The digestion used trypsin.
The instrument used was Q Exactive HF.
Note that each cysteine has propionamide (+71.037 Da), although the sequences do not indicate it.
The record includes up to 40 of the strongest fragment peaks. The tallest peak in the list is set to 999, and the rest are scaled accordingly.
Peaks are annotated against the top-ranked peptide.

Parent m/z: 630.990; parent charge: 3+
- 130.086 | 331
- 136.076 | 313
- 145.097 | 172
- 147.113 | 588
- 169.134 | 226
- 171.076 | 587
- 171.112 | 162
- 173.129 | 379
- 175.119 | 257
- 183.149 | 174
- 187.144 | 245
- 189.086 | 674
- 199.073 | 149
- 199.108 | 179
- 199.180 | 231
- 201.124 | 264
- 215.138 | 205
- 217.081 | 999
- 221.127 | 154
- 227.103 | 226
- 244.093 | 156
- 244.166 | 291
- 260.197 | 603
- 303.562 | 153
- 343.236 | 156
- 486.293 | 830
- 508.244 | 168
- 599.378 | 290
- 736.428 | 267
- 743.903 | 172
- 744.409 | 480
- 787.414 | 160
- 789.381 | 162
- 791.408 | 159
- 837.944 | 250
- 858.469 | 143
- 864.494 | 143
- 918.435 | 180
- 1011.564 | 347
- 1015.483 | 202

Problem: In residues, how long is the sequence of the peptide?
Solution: A total of 16 residues.

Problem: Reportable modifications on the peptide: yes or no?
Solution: Modifications to report: none.

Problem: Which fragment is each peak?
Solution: 147.113 is y1 +K, 260.197 is y2 +L, 486.293 is y4 +PE, 599.378 is y5 +L, 736.428 is y6 +H, 864.494 is y7 +Q, 1011.564 is y8 +F, 743.903 is y12(2+), 787.414 is y13(2+) +S, 837.944 is y14(2+) +T, 217.081 is b2 +TD, 130.086 is y1-NH3, 199.073 is b2-H2O, 189.086 is a2, 199.108 is PE-CO internal, 227.103 is PE internal

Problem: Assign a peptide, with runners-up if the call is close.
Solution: TDTSTFNLFQHLPELK (confidence 99%)

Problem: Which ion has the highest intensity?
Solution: Ion b2 is the peak at m/z 217.081: the first 2 residues (TD), charge 1+.

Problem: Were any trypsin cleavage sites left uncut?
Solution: Missed sites: 0.

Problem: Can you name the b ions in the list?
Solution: b2.

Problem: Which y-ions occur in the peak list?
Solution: y1, y2, y4, y5, y6, y7, y8, y12, y13 and y14.